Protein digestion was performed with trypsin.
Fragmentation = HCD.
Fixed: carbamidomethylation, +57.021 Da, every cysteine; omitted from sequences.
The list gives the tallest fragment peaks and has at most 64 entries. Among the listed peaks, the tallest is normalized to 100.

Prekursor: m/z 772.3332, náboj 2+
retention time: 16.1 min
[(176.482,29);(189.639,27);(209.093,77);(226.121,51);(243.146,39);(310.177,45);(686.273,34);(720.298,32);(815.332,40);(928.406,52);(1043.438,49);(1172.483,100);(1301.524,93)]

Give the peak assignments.
y2 +YK 310.177
y6 815.332
y7 +L 928.406
y8 +D 1043.438
y9 +E 1172.483
y10 +E 1301.524
b2 +NK 243.146
b2-17 226.121

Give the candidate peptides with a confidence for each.
NKEEDLESCEYK
Estimated confidence: 0.99

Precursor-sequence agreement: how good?
Referenced to the computed m/z of 772.3327, the error is +0.7 ppm.